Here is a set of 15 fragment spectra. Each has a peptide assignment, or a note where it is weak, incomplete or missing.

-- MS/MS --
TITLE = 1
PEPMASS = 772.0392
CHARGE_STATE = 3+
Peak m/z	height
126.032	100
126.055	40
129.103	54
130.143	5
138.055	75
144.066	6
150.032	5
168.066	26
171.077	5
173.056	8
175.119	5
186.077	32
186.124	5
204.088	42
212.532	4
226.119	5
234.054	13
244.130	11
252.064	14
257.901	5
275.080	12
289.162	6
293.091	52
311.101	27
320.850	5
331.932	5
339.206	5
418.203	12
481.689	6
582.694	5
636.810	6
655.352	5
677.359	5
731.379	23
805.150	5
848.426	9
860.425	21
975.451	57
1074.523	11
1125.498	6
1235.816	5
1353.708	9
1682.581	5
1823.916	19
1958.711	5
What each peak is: y1 = 175.12, y2 = 289.16, y3 = 418.20, y6 = 731.38, y7 = 860.43, y8 = 975.45, y9 = 1074.52, b3-H2O = 339.21
Proposed sequence: IDKANDLQNNNVDEGQKENR
Posterior probability: 0.90
Mods: none
Formula: C92H152N32O38
Error: +0.5 ppm
From protein: C2HC/C3H-type domain-containing protein (A0A913Y4N2)
Measured neutral mass: 2313.096 Da

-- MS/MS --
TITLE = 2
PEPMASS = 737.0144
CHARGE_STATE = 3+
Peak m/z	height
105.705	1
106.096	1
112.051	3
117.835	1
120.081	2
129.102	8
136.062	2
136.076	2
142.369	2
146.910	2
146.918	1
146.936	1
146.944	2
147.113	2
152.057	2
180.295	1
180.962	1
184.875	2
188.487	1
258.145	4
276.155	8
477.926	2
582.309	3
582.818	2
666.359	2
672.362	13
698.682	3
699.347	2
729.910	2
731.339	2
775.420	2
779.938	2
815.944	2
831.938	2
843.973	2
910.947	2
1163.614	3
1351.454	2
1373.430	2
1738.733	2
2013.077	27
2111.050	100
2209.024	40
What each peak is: y1 = 147.11, y2 = 276.16, y6 = 775.42, y10 = 1163.61, y10^2 = 582.31, b2 = 258.15, y1-H2O = 129.10, y13-H3PO4^2 = 729.91, p-NH3^3 = 731.34, p = 2209.02
Proposed sequence: KES(+79.97)EVS(+79.97)LLSTSIKEIEEK
Posterior probability: 0.90
Mods: phosphorylation on S3 and phosphorylation on S6
Formula: C88H155N21O40P2
Error: -0.1 ppm
From protein: C2H2-type domain-containing protein (A0A913WR27)
Measured neutral mass: 2208.021 Da

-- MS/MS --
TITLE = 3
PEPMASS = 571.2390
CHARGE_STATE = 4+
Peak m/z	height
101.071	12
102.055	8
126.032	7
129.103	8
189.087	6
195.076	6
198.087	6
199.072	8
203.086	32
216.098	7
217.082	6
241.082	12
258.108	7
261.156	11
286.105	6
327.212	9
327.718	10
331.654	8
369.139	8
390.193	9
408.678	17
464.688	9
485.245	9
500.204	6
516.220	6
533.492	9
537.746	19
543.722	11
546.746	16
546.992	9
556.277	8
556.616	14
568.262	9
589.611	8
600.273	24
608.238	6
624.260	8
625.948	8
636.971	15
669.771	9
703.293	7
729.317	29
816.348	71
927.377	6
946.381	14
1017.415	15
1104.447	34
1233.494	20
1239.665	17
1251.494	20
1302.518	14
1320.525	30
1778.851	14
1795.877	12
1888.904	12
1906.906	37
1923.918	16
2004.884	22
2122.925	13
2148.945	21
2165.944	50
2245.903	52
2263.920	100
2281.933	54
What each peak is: y2 = 261.16, y4 = 485.25, y5 = 600.27, y6 = 729.32, y7 = 816.35, y7^2 = 408.68, y9^2 = 516.22, y11^2 = 624.26, y13^2 = 703.29, b2 = 217.08, b11 = 1251.49, b12^2 = 669.77, y1-H2O = 129.10, y8-NH3 = 927.38, b2-H2O = 199.07, b7-H3PO4^2 = 390.19, b8-H2O = 946.38, b9-H2O = 1017.42, b10-H2O = 1104.45, b11-H2O = 1233.49, b12-H2O = 1320.53, a1 = 102.06, a2 = 189.09, p-H3PO4^4 = 546.75, p = 2281.93, Q immonium = 101.07, p-H3PO4^4 isotope = 546.99
Proposed sequence: ESHRTS(+79.97)VSASESQSEDSHNK
Posterior probability: 0.55
Other candidates: ESHRT(+79.97)SVSASESQSEDSHNK, 0.25; ES(+79.97)HRTSVSASESQSEDSHNK, 0.15
From protein: AAA+ ATPase domain-containing protein (A0A913WVA2)
Measured neutral mass: 2280.927 Da

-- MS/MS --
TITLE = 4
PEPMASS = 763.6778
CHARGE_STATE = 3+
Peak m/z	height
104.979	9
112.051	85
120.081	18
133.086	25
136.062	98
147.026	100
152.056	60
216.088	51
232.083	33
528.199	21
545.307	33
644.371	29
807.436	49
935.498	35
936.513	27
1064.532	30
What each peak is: y4 = 545.31, y5 = 644.37, y6 = 807.44, y7 = 935.50, y8 = 1064.53, b6-H3PO4 = 528.20, F immonium = 120.08
Proposed sequence: S(+79.97)SNAADPQFNLEQYVELQR
Posterior probability: 0.55
Other candidates: SS(+79.97)NAADPQFNLEQYVELQR, 0.30
From protein: small monomeric GTPase (A0A913Y0H1)
Measured neutral mass: 2288.012 Da

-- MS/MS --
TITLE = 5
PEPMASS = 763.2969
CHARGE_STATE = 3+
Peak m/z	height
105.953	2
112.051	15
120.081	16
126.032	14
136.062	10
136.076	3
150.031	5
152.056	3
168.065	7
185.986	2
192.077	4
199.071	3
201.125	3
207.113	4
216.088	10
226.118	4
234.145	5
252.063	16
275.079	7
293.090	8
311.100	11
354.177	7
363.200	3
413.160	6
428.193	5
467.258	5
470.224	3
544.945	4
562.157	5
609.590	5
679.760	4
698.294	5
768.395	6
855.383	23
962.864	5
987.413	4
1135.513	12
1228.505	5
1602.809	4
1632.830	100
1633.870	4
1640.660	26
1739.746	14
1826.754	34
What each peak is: y2 = 234.15, y7 = 855.38, y7^2 = 428.19, y10 = 1228.51, y16^2 = 962.86, y14-H3PO4 = 1640.66, y15-H3PO4 = 1739.75, y16-H3PO4 = 1826.75, y17-H3PO4^2 = 987.41, b2-H2O = 199.07, F immonium = 120.08
Proposed sequence: ESFSVS(+79.97)DVEDEEPEHEESK
Posterior probability: 0.55
Other candidates: ESFS(+79.97)VSDVEDEEPEHEESK, 0.35
From protein: Sodium/calcium exchanger membrane region domain-containing protein (A0A913XSM6)
Measured neutral mass: 2286.869 Da

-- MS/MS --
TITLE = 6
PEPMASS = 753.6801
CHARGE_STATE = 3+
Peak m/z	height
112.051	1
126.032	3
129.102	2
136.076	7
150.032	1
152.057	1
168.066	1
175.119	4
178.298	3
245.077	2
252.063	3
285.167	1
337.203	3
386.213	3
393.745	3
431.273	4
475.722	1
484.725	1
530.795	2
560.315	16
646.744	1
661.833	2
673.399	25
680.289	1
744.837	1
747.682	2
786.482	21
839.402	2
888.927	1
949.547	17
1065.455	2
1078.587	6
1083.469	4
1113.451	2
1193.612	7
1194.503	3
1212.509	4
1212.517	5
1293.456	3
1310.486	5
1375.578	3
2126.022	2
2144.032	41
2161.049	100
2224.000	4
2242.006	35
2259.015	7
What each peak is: y1 = 175.12, y3 = 431.27, y4 = 560.32, y5 = 673.40, y5^2 = 337.20, y6 = 786.48, y6^2 = 393.75, y7 = 949.55, y8 = 1078.59, y9 = 1193.61, y10^2 = 661.83, b2 = 285.17, b3 = 386.21, b11 = 1310.49, y8-H2O^2 = 530.80, b8-H3PO4 = 839.40, b9-H3PO4^2 = 484.73, b10-H3PO4 = 1083.47, b11-H3PO4 = 1212.51, b11-NH3 = 1293.46, b11-H2O^2 = 646.74, b12-H3PO4 = 1375.58, b13-H3PO4^2 = 744.84, p-H2O^3 = 747.68, p = 2259.02, Y immonium = 136.08
Proposed sequence: QRTPS(+79.97)TGEEDEYLIEQKR
Posterior probability: 0.65
Other candidates: QRTPST(+79.97)GEEDEYLIEQKR, 0.25; QRT(+79.97)PSTGEEDEYLIEQKR, 0.10
From protein: Coiled-coil domain-containing protein 93 (A0A913Y9I0)
Measured neutral mass: 2258.018 Da

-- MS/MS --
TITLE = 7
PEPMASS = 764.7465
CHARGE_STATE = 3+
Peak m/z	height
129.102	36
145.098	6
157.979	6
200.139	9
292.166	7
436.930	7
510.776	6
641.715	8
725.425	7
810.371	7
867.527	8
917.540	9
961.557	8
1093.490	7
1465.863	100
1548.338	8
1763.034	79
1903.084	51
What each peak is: y14 = 1465.86, y17 = 1763.03, y18^2 = 917.54, b2 = 292.17, y19-H3PO4 = 1903.08
Proposed sequence: YKS(+79.97)APSIPPLVSPVRPGPPPR
Posterior probability: 0.50
Measured neutral mass: 2291.218 Da

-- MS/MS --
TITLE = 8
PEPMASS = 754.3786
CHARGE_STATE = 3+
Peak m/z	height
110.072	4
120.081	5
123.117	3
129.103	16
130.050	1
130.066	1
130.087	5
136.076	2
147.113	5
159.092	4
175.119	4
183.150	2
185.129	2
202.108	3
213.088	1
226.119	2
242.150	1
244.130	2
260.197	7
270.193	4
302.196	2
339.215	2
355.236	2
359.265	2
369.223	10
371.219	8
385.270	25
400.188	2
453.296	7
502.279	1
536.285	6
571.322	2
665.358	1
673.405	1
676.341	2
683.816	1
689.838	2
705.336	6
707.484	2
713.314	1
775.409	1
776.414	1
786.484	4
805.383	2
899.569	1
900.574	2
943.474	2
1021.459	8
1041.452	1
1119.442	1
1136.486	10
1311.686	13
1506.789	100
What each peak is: y1 = 147.11, y2 = 260.20, y3 = 359.27, y5 = 673.41, y6 = 786.48, y7 = 899.57, b2 = 270.19, b9 = 1119.44, y1-H2O = 129.10, y1-NH3 = 130.09, b3-H3PO4 = 339.22, b4-H3PO4 = 502.28, b6-H3PO4 = 676.34, b7-H3PO4 = 805.38, b9-H3PO4 = 1021.46, b10-H3PO4 = 1136.49, internal-LLQ = 355.24, Y immonium = 136.08, W immonium = 159.09
Proposed sequence: RLS(+79.97)YSSETDDKLLQWVIK
Posterior probability: 0.80
Other candidates: RLSYSS(+79.97)ETDDKLLQWVIK, 0.10; RLSYS(+79.97)SETDDKLLQWVIK, 0.10
From protein: HTH CENPB-type domain-containing protein (A0A913WYE2)
Measured neutral mass: 2260.114 Da

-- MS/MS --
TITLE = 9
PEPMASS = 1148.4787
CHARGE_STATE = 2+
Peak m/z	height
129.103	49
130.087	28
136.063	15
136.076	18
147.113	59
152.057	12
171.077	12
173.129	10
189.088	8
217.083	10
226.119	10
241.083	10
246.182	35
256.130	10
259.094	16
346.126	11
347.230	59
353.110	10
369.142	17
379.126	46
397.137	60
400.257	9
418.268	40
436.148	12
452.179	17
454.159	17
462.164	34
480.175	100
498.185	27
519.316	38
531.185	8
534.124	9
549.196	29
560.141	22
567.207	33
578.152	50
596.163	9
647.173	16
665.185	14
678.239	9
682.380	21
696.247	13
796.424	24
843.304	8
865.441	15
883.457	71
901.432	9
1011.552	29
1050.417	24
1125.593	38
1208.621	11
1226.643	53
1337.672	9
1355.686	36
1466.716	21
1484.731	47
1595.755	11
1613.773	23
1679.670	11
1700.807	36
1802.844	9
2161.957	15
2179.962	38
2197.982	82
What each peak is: y1 = 147.11, y2 = 246.18, y3 = 347.23, y4 = 418.27, y5 = 519.32, y6 = 682.38, y7 = 796.42, y8 = 883.46, y9 = 1011.55, y10 = 1125.59, y11 = 1226.64, y12 = 1355.69, y13 = 1484.73, y14 = 1613.77, y15 = 1700.81, y16^2 = 901.43, b5 = 596.16, y1-H2O = 129.10, y1-NH3 = 130.09, y4-H2O = 400.26, y8-H2O = 865.44, y11-H2O = 1208.62, y12-H2O = 1337.67, y13-H2O = 1466.72, y14-H2O = 1595.76, b4-H3PO4 = 397.14, b5-H3PO4 = 498.19, b5-H2O = 578.15, b6-H2O = 665.19, b8-H3PO4 = 843.30, b15-H3PO4 = 1679.67, internal-TS-H2O = 171.08, internal-TS = 189.09, internal-SE = 217.08, internal-EE-H2O = 241.08, internal-EE = 259.09, internal-SEE = 346.13, Y immonium = 136.08
Proposed sequence: (-17.03)-QDS(+79.97)TTSEEETNKSNYTATVK
Posterior probability: 0.80
Other candidates: (-17.03)-QDST(+79.97)TSEEETNKSNYTATVK, 0.20
Measured neutral mass: 2294.943 Da

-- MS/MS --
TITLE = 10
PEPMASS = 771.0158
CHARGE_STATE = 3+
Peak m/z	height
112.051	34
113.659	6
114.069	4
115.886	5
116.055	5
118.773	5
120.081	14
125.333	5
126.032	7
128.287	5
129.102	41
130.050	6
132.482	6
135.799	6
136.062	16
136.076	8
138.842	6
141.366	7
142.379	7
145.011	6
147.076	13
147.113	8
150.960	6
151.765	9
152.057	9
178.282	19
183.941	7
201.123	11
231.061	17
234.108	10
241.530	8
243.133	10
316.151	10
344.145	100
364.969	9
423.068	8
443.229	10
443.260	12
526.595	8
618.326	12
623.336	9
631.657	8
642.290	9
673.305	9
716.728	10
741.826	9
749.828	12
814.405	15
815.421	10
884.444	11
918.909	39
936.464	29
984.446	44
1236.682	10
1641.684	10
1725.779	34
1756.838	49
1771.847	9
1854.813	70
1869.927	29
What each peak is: y1 = 147.11, y4 = 443.26, y8 = 815.42, y14^2 = 749.83, y16 = 1725.78, y17 = 1854.81, y18^2 = 984.45, b2 = 231.06, b3 = 344.15, y1-H2O = 129.10, y9-H3PO4 = 884.44, y16-H3PO4^2 = 814.41, y17-H3PO4 = 1756.84, y17-H2O^2 = 918.91, y18-H3PO4 = 1869.93, a3 = 316.15, internal-LS = 201.12, internal-LE = 243.13
Proposed sequence: DDLLENLSEGDKS(+79.97)PTSSPAQK
Posterior probability: 0.65
Other candidates: DDLLENLSEGDKSPTSS(+79.97)PAQK, 0.15; DDLLENLS(+79.97)EGDKSPTSSPAQK, 0.05
From protein: Serine/threonine-protein phosphatase (A0A913XJ10)
Measured neutral mass: 2310.026 Da

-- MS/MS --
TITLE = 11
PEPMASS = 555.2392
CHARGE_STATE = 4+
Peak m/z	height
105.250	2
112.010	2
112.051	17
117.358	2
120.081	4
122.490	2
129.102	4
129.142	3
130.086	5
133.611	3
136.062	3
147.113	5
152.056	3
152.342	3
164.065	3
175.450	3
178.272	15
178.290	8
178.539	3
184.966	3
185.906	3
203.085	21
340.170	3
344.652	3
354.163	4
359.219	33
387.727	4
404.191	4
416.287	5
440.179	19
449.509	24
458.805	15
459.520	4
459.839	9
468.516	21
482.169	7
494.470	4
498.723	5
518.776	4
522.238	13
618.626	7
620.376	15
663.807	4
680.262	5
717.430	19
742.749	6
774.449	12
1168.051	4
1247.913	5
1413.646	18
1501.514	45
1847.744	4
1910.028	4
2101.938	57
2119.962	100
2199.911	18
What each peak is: y1 = 147.11, y4 = 416.29, y6 = 620.38, y7 = 717.43, y7^2 = 359.22, y8 = 774.45, y8^2 = 387.73, b13^3 = 482.17, b14 = 1501.51, y1-H2O = 129.10, y1-NH3 = 130.09, b14-NH3^2 = 742.75, F immonium = 120.08
Proposed sequence: S(+79.97)HRNSTSGQS(+79.97)GGQGPGFVGIK
Posterior probability: 0.20
Other candidates: S(+79.97)HRNS(+79.97)TSGQSGGQGPGFVGIK, 0.15; S(+79.97)HRNSTS(+79.97)GQSGGQGPGFVGIK, 0.15; SHRNS(+79.97)TSGQS(+79.97)GGQGPGFVGIK, 0.10
Measured neutral mass: 2216.928 Da

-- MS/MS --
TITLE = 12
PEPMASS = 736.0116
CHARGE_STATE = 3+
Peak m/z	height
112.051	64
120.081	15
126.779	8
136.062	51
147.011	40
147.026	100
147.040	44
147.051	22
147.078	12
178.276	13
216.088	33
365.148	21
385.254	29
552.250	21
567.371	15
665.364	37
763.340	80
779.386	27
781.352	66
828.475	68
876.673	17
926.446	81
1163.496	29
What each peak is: y3 = 385.25, y4 = 552.25, y6 = 779.39, y7 = 926.45, b7 = 781.35, y5-H3PO4 = 567.37, y7-H3PO4 = 828.48, b7-H2O = 763.34, b11-H2O = 1163.50, F immonium = 120.08
Proposed sequence: KVS(+79.97)ADSIPESSVFNIS(+79.97)PLR
Posterior probability: 0.65
Other candidates: KVSADS(+79.97)IPESSVFNIS(+79.97)PLR, 0.20
From protein: Shootin-1 (A0A913WSD3)
Measured neutral mass: 2205.013 Da

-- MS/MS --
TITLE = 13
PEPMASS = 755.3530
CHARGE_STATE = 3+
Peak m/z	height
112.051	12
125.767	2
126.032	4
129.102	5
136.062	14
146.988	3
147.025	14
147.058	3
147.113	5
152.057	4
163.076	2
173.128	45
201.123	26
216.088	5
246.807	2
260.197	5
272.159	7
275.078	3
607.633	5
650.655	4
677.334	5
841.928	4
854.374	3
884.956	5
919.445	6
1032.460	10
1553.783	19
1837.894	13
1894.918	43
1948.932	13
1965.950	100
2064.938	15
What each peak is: y1 = 147.11, y2 = 260.20, y11^2 = 677.33, y13 = 1553.78, y18^2 = 1032.46, b2 = 201.12, b3 = 272.16, y1-H2O = 129.10, y16-H3PO4 = 1837.89, y16-H3PO4^2 = 919.45, y17-H3PO4 = 1894.92, y18-H3PO4 = 1965.95, a2 = 173.13
Proposed sequence: SIAGS(+79.97)SQTVNENHEDEILLK
Posterior probability: 0.55
Other candidates: SIAGSS(+79.97)QTVNENHEDEILLK, 0.30; SIAGSSQT(+79.97)VNENHEDEILLK, 0.05
From protein: chitin synthase (A0A913X9K0)
Measured neutral mass: 2263.037 Da

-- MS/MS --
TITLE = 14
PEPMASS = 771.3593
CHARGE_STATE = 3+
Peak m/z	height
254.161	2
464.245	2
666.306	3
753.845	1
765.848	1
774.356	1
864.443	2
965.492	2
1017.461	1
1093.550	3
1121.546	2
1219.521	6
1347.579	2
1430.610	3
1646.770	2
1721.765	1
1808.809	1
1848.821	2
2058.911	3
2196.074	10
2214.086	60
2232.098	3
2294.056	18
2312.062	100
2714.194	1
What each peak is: y4 = 464.25, y6 = 666.31, y8 = 864.44, y9 = 965.49, y10 = 1093.55, y20 = 2058.91, b2 = 254.16, b10 = 1017.46, b12 = 1219.52, b13 = 1347.58, b15^2 = 774.36, b16 = 1646.77, b18 = 1848.82, b12-H3PO4 = 1121.55, b14-H2O = 1430.61, p = 2312.06
Proposed sequence: RPPRGS(+79.97)TGGASDQTVVSDTTSR
Posterior probability: 0.55
Other candidates: RPPRGST(+79.97)GGASDQTVVSDTTSR, 0.25; RPPRGSTGGAS(+79.97)DQTVVSDTTSR, 0.05
From protein: Uncharacterized protein (A0A913XQA7)
Measured neutral mass: 2311.056 Da

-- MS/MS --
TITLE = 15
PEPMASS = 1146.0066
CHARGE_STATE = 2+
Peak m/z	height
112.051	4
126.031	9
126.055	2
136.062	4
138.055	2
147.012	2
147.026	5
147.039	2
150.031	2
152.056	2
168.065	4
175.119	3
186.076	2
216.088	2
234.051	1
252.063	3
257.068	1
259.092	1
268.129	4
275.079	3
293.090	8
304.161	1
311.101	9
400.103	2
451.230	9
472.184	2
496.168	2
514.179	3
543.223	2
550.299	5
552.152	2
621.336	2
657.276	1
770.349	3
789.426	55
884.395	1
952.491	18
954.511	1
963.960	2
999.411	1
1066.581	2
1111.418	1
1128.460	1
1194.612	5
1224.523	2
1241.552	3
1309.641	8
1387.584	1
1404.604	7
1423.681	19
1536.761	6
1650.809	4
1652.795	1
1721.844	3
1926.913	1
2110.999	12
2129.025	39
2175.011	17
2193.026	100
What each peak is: y1 = 175.12, y2 = 304.16, y3 = 451.23, y4 = 550.30, y5 = 621.34, y7 = 789.43, y8 = 952.49, y10 = 1194.61, y11 = 1309.64, y12 = 1423.68, y13 = 1536.76, y14 = 1650.81, y15 = 1721.84, b3-H3PO4 = 268.13, b5-H3PO4 = 472.18, b5-H2O = 552.15, b6-H3PO4 = 543.22, b8-H3PO4 = 770.35, b9-H3PO4 = 884.40, b10-H3PO4 = 999.41, b11-H3PO4 = 1128.46, b12-H3PO4 = 1241.55, b13-H3PO4 = 1404.60
Proposed sequence: T(+79.97)PSGM(+15.99)ANLNDELYPAAVFER
Posterior probability: 0.85
Other candidates: TPS(+79.97)GM(+15.99)ANLNDELYPAAVFER, 0.15
Mods: phosphorylation on T1 and oxidation on M5
Formula: C96H148N25O36PS
Error: +0.4 ppm
Measured neutral mass: 2289.999 Da

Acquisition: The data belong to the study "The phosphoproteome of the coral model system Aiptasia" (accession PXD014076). Sample: Exaiptasia diaphana. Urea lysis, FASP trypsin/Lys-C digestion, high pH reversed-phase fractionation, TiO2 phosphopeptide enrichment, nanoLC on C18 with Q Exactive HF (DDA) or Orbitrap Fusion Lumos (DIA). The enzyme used for digestion was trypsin. These are deconvoluted peaks, so an ion of higher charge, the precursor included, can appear at its 1+ m/z.